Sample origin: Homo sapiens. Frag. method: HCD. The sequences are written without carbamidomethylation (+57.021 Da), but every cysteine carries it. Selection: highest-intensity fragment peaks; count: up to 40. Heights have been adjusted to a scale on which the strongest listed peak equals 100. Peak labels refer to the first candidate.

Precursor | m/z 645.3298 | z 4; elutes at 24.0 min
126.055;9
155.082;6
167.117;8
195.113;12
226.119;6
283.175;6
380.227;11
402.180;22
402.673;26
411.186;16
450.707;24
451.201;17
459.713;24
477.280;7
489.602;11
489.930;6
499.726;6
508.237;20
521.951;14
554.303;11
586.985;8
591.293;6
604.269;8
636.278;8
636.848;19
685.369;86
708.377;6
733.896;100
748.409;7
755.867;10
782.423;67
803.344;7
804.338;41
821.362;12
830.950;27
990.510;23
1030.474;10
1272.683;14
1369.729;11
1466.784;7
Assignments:
y7+	708.377
y10+	990.510
y13+	1272.683
y13++	636.848
y14+	1369.729
y14++	685.369
y15+	1466.784
y15++	733.896
y15+++	489.602
y16++	782.423
y16+++	521.951
y17++	830.950
y17+++	554.303
b6+	636.278
b8+	821.362
b8++	411.186
b9++	459.713
b10++	508.237
b8-H2O+	803.344
b8-NH3+	804.338
b8-H2O++	402.180
b8-NH3++	402.673
b9-H2O++	450.707
b9-NH3++	451.201
b10-NH3++	499.726
internal-GP	155.082
internal-PP-CO	167.117
internal-PP	195.113
internal-PQ	226.119
internal-PGK	283.175
internal-PPGK	380.227
internal-PPPGK	477.280
Top hit: QQGGHQQGPPPPPPGKPQGPPPQGGR
Certainty: high, 90%
Calculated mass: 2577.2949 Da
Share of listed intensity explained: 91%
From protein: Salivary acidic proline-rich phosphoprotein 1/2 (PRH1, P02810)
Protein positions: 130-155
Taxon: Homo sapiens
Stretches of unproven order: Q1-Q6, Q7-G8, P14-K16, P17-G19, P20-R26